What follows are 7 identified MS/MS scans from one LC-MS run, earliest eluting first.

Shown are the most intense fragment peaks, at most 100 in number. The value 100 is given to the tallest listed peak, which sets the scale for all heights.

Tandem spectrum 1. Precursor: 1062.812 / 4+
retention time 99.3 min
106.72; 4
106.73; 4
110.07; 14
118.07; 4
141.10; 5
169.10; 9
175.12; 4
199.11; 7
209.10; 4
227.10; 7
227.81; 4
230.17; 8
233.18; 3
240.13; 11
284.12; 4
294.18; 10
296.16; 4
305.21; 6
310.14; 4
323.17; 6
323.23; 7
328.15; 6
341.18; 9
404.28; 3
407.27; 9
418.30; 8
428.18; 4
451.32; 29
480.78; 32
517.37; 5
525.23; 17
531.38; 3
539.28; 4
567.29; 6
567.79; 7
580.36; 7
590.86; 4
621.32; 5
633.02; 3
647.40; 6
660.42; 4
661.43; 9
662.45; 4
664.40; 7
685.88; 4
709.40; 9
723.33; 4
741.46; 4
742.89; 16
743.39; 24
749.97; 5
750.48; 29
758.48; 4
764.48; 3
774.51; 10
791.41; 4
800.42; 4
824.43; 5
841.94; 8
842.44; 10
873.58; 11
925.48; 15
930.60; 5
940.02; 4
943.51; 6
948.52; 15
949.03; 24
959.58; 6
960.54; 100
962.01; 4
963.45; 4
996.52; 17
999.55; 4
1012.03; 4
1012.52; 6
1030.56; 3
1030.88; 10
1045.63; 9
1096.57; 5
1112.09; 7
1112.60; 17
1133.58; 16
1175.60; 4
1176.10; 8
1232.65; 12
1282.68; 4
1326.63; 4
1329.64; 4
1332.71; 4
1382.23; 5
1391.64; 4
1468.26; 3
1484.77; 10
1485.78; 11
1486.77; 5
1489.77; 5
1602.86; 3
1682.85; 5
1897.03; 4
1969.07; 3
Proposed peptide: [TMTpro]-RSPLSDPPSQDPTPAATPETPPVISAVVHATDEEK[TMTpro] at M+3
Confidence: 0.99
Calculated mass: 4244.2098 Da
Backbone bonds with an ion: 17 of 34
Protein match: Transforming acidic coiled-coil-containing protein 2 (TACC2, O95359)
Interpreted peaks: 110.07 (Imm-H), 141.10 (internal-PA-CO), 169.10 (internal-PA), 199.11 (internal-PT), 209.10 (internal-HA), 227.10 (internal-PE), 240.13 (internal-PAA), 294.18 (internal-PPV), 296.16 (internal-PTP), 305.21 (cleaved tag), 310.14 (internal-DPP), 328.15 (internal-TPE), 341.18 (internal-TPAA), 407.27 (internal-PPVI), 428.18 (internal-PSQD), 451.32 (y(1)), 480.78 (b(6)++), 525.23 (internal-PPSQD), 539.28 (internal-PTPAAT), 567.29 (y(7)++), 567.79 (y(7)++ iso1), 580.36 (y(2)), 621.32 (internal-PETPPV), 709.40 (y(3)), 741.46 (b(4)-NH3), 742.89 (b(11)++), 743.39 (b(11)++ iso1), 758.48 (b(4)), 791.41 (b(12)++), 824.43 (y(4)), 841.94 (b(13)++), 842.44 (b(13)++ iso1), 925.48 (y(5)), 940.02 (y(15)-NH3++), 943.51 (b(6)-NH3), 948.52 (y(15)++), 949.03 (y(15)++ iso1), 960.54 (b(6)), 996.52 (y(6)), 1012.03 (b(17)++), 1112.09 (y(18)++), 1112.60 (y(18)++ iso1), 1133.58 (y(7)), 1175.60 (b(20)++), 1176.10 (b(20)++ iso1), 1232.65 (y(8)), 1332.71 (y(23)++), 1484.77 (b(11)), 1485.78 (b(11) iso1), 1489.77 (y(11)), 1602.86 (y(12)), 1682.85 (b(13))

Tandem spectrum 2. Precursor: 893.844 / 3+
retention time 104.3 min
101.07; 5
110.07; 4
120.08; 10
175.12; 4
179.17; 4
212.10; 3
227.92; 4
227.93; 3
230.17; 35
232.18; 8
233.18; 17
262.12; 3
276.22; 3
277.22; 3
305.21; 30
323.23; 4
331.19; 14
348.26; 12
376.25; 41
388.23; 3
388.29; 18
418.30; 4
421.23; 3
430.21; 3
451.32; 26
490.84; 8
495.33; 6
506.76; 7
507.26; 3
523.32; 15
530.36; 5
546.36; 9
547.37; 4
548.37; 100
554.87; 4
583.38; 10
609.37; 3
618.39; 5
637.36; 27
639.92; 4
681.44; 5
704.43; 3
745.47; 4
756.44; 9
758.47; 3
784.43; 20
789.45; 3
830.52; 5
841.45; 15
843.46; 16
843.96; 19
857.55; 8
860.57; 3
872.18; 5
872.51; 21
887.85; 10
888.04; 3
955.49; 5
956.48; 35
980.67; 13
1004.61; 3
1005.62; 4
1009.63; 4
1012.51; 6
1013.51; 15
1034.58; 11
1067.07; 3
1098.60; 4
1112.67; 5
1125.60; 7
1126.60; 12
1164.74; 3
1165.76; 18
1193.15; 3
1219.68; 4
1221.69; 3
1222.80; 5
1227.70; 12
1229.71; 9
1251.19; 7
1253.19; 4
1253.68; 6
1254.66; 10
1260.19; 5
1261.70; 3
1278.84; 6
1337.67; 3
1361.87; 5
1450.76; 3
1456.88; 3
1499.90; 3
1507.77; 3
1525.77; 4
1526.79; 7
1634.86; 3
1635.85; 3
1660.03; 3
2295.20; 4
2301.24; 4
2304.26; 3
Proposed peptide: [TMTpro]-AFNFGN[Deamidated]GLQM[Oxidation]LGQK[TMTpro]PK[TMTpro]
Confidence: 0.90
Calculated mass: 2678.5036 Da
Backbone bonds with an ion: 15 of 15
Protein match: Fatty acid CoA ligase Acsl3 (ACSL3, O95573)
Interpreted peaks: 101.07 (Imm-Q), 120.08 (Imm-F), 262.12 (internal-FN), 305.21 (cleaved tag), 348.26 (a(1)), 376.25 (b(1)), 451.32 (y(1)), 490.84 (y(3)++), 495.33 (a(2)), 523.32 (b(2)), 530.36 (y(2)-H2O), 546.36 (y(4)-NH3++), 548.37 (y(2)), 554.87 (y(4)++), 583.38 (y(5)++), 609.37 (a(3)), 618.39 (internal-GQK[TMTpro]), 637.36 (b(3)), 639.92 (y(6)++), 756.44 (a(4)), 784.43 (b(4)), 841.45 (b(5)), 872.51 (parent-CH4SO+++), 887.85 (parent-H2O+++), 956.48 (b(6)), 980.67 (y(3)), 1013.51 (b(7)), 1098.60 (a(8)), 1126.60 (b(8)), 1165.76 (y(5)), 1254.66 (b(9)), 1278.84 (y(6)), 1450.76 (b(11)-CH4SO), 1635.85 (b(13)-CH4SO), 2304.26 (y(15))

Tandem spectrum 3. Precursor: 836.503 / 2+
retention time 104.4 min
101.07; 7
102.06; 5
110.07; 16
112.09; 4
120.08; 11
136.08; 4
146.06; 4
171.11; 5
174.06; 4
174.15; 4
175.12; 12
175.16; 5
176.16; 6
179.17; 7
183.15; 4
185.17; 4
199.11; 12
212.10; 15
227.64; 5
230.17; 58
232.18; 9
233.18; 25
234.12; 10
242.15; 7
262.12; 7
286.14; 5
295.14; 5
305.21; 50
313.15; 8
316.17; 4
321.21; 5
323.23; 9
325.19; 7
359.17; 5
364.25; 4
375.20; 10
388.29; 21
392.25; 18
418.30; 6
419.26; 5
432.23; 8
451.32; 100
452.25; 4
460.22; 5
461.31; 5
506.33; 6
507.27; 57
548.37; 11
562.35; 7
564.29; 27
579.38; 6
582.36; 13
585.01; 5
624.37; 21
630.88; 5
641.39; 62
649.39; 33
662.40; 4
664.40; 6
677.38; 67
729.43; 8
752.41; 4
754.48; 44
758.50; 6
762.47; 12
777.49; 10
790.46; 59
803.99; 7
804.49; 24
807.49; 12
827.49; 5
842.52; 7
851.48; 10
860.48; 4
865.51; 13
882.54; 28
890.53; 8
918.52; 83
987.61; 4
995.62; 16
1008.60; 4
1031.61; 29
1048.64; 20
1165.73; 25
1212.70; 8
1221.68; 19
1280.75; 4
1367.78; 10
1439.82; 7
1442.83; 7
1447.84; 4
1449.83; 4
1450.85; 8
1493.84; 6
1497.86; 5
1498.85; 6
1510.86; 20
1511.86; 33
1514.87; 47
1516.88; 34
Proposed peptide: [TMTpro]-SDGLLQLW[Trp->Kynurenin]K[TMTpro]
Confidence: 0.90
Calculated mass: 1670.9853 Da
Backbone bonds with an ion: 8 of 8
Protein match: Pleckstrin homology-like domain family A member 1 (PHLDA1, Q8WV24)
Interpreted peaks: 101.07 (Imm-Q), 171.11 (internal-GL), 242.15 (internal-LQ), 286.14 (internal-DGL), 305.21 (cleaved tag), 364.25 (a(1)), 392.25 (b(1)), 432.23 (internal-QLW[Trp->Kynurenin]), 451.32 (y(1)), 507.27 (b(2)), 564.29 (b(3)), 624.37 (y(2)-NH3), 641.39 (y(2)), 649.39 (a(4)), 677.38 (b(4)), 754.48 (y(3)), 762.47 (a(5)), 790.46 (b(5)), 827.49 (parent-H2O++), 865.51 (y(4)-NH3), 882.54 (y(4)), 890.53 (a(6)), 918.52 (b(6)), 995.62 (y(5)), 1031.61 (b(7)), 1165.73 (y(7)), 1221.68 (b(8)), 1280.75 (y(8))

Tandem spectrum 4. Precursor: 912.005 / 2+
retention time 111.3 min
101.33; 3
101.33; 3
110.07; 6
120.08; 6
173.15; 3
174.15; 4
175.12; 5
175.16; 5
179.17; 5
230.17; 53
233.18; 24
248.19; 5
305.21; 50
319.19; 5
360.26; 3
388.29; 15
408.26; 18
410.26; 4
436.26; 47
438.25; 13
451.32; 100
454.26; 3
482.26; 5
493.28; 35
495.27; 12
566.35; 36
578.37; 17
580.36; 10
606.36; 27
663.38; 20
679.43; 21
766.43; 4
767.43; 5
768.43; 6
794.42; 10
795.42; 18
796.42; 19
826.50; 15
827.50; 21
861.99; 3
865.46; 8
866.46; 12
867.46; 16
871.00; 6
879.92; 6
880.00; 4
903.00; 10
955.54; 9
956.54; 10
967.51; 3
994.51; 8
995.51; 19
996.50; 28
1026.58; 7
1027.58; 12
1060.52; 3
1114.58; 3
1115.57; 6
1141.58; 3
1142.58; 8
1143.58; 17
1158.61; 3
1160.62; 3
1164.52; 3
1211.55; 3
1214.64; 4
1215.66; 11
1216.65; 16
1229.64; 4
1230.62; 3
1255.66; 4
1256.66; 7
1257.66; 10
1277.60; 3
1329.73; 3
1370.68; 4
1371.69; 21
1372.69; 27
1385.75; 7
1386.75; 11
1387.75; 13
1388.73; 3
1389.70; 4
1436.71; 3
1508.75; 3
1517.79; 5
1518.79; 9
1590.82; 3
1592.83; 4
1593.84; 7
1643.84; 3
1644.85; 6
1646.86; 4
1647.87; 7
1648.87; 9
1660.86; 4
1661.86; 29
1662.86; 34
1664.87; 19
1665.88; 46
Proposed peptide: [TMTpro]-MGIGMAEFLDK[TMTpro] at M+3
Confidence: 0.99
Calculated mass: 1818.9869 Da
Backbone bonds with an ion: 10 of 10
Protein match: Squalene synthase (FDFT1, P37268)
Interpreted peaks: 120.08 (Imm-F), 305.21 (cleaved tag), 408.26 (a(1)), 436.26 (b(1)), 451.32 (y(1)), 493.28 (b(2)), 566.35 (y(2)), 578.37 (a(3)), 606.36 (b(3)), 663.38 (b(4)), 679.43 (y(3)), 766.43 (a(5)), 767.43 (a(5) iso1), 768.43 (a(5) iso2), 794.42 (b(5)), 795.42 (b(5) iso1), 796.42 (b(5) iso2), 826.50 (y(4)), 827.50 (y(4) iso1), 865.46 (b(6)), 866.46 (b(6) iso1), 867.46 (b(6) iso2), 955.54 (y(5)), 956.54 (y(5) iso1), 994.51 (b(7)), 995.51 (b(7) iso1), 996.50 (b(7) iso2), 1026.58 (y(6)), 1027.58 (y(6) iso1), 1141.58 (b(8)), 1142.58 (b(8) iso1), 1143.58 (b(8) iso2), 1214.64 (y(8))

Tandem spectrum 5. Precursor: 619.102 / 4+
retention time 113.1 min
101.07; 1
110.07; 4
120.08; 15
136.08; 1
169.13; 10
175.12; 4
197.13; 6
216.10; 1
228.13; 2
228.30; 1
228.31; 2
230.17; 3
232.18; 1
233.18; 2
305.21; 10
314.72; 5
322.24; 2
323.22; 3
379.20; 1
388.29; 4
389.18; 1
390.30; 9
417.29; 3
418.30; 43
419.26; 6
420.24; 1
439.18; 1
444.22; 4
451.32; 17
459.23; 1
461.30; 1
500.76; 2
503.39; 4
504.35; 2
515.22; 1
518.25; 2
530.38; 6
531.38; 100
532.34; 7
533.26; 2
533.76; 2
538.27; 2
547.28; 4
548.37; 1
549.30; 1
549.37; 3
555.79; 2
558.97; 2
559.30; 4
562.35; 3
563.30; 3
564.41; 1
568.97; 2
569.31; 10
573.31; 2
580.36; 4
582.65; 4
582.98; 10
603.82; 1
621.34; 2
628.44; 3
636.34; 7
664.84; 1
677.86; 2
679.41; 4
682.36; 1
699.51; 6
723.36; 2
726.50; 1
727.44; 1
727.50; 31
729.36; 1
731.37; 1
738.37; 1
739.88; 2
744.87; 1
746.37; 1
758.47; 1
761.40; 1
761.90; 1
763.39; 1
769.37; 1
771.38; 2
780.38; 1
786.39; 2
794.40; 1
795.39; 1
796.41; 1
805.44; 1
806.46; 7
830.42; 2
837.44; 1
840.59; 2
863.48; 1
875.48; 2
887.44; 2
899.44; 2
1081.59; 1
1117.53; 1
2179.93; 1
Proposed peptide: [TMTpro]-LLPVINTM[Oxidation]LQLSPEEK[TMTpro] plus an aluminium ion in place of three protons (+23.958 Da), site not determined
Confidence: 0.90
Interpreted peaks: 101.07 (Imm-Q), 169.13 (internal-PV-CO), 197.13 (internal-PV), 216.10 (internal-NT), 228.13 (internal-IN), 305.21 (cleaved tag), 389.18 (internal-M[Oxidation]LQ), 390.30 (a(1)), 418.30 (b(1)), 451.32 (y(1)), 459.23 (y(5)++), 503.39 (a(2)), 531.38 (b(2)), 562.35 (y(2)-H2O), 580.36 (y(2)), 628.44 (b(3)), 636.34 (y(8)++), 699.51 (a(4)), 727.50 (b(4)), 830.42 (y(4)), 840.59 (b(5)), 899.44 (y(5)-H2O)

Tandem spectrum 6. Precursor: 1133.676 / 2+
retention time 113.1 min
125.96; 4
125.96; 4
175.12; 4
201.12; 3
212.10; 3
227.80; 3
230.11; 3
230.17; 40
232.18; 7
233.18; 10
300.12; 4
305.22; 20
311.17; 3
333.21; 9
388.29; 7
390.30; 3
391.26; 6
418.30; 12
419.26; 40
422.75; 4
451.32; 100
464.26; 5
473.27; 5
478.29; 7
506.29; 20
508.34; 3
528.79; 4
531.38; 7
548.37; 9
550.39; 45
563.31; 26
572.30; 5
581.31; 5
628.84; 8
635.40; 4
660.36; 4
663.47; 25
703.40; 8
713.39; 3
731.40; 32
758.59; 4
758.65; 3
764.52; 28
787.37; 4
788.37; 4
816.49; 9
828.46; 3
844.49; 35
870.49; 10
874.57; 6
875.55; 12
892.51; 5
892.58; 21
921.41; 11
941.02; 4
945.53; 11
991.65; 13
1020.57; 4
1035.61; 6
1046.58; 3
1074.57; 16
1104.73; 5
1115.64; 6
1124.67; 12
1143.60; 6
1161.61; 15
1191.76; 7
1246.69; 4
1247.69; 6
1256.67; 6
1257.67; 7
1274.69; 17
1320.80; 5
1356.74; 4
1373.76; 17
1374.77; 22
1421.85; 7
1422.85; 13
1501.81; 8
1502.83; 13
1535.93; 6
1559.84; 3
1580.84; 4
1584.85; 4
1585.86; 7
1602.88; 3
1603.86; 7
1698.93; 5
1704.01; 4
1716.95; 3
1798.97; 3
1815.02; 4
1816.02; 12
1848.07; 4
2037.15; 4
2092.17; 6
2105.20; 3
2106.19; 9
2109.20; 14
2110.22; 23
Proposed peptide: [TMTpro]-NSGPALTESLVQTLVK[TMTpro] at M+1
Confidence: 0.99
Calculated mass: 2264.3237 Da
Backbone bonds with an ion: 15 of 15
Protein match: Cyclin-dependent kinase 12 (CDK12, Q9NYV4)
Interpreted peaks: 201.12 (internal-SL), 212.10 (internal-QT-H2O), 230.11 (internal-QT), 305.22 (cleaved tag), 391.26 (a(1)), 419.26 (b(1)), 451.32 (y(1)), 478.29 (a(2)), 506.29 (b(2)), 550.39 (y(2)), 563.31 (b(3)), 660.36 (b(4)), 663.47 (y(3)), 703.40 (a(5)), 713.39 (b(5)-H2O), 731.40 (b(5)), 764.52 (y(4)), 816.49 (a(6)), 844.49 (b(6)), 874.57 (y(5)-H2O), 875.55 (y(5)-NH3), 892.58 (y(5)), 945.53 (b(7)), 991.65 (y(6)), 1046.58 (a(8)), 1074.57 (b(8)), 1104.73 (y(7)), 1124.67 (parent-NH3++), 1143.60 (b(9)-H2O), 1161.61 (b(9)), 1191.76 (y(8)), 1246.69 (a(10)), 1247.69 (a(10) iso1), 1256.67 (b(10)-H2O), 1257.67 (b(10)-NH3), 1274.69 (b(10)), 1320.80 (y(9)), 1356.74 (b(11)-NH3), 1373.76 (b(11)), 1374.77 (b(11) iso1), 1421.85 (y(10)), 1422.85 (y(10) iso1), 1501.81 (b(12)), 1584.85 (b(13)-H2O), 1585.86 (b(13)-H2O iso1), 1698.93 (b(14)-NH3), 1815.02 (b(15)), 1816.02 (b(15) iso1)

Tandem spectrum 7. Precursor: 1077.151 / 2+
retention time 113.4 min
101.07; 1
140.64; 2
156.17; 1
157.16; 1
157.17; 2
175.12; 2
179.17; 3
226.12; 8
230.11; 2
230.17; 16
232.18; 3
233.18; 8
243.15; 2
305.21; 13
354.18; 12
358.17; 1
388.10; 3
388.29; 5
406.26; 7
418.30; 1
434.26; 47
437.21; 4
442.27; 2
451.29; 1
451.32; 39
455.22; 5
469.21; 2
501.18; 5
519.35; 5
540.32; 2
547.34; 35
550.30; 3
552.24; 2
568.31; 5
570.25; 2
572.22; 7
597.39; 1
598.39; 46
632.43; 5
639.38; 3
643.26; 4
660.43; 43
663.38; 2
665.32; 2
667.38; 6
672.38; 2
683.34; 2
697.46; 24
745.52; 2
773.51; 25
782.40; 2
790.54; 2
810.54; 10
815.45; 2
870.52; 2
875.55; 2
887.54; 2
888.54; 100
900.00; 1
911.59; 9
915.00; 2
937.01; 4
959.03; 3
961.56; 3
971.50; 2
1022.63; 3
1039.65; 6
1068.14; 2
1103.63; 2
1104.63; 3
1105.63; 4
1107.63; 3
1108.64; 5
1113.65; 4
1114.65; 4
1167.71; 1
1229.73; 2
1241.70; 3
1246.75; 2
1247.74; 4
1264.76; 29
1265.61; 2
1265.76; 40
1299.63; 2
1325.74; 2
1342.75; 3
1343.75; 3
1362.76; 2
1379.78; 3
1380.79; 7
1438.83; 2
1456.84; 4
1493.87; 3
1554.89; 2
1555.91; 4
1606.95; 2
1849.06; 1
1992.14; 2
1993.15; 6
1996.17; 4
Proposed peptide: [TMTpro]-ELLLDPQQTLVFK[TMTpro] at M+1
Confidence: 0.99
Calculated mass: 2151.2800 Da
Backbone bonds with an ion: 12 of 12
Protein match: C2 domain-containing protein 3 (C2CD3, Q4AC94)
Interpreted peaks: 101.07 (Imm-Q), 226.12 (internal-PQ), 230.11 (internal-QT), 305.21 (cleaved tag), 354.18 (internal-PQQ), 358.17 (internal-QQT), 406.26 (a(1)), 434.26 (b(1)), 442.27 (internal-QTLV), 451.32 (y(1)), 455.22 (internal-PQQT), 469.21 (internal-DPQQ), 519.35 (a(2)), 547.34 (b(2)), 568.31 (internal-PQQTL), 598.39 (y(2)), 632.43 (a(3)), 660.43 (b(3)), 667.38 (internal-PQQTLV), 697.46 (y(3)), 745.52 (a(4)), 773.51 (b(4)), 810.54 (y(4)), 870.52 (b(5)-H2O), 888.54 (b(5)), 911.59 (y(5)), 1022.63 (y(6)-NH3), 1039.65 (y(6)), 1068.14 (parent-NH3++), 1113.65 (b(7)), 1114.65 (b(7) iso1), 1167.71 (y(7)), 1241.70 (b(8)), 1246.75 (y(8)-H2O), 1247.74 (y(8)-NH3), 1264.76 (y(8)), 1265.76 (y(8) iso1), 1342.75 (b(9)), 1343.75 (b(9) iso1), 1362.76 (y(9)-NH3), 1379.78 (y(9)), 1380.79 (y(9) iso1), 1554.89 (b(11))

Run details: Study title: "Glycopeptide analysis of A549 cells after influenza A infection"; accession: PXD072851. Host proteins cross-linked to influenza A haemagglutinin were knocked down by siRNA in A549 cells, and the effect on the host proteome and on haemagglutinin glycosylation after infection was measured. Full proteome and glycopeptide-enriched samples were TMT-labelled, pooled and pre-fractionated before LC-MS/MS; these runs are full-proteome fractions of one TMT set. The sample: organism: Homo sapiens; influenza A virus; strain: A549; material: cells; fraction: F14. Proteins were digested with trypsin. Spectra were acquired by HCD fragmentation.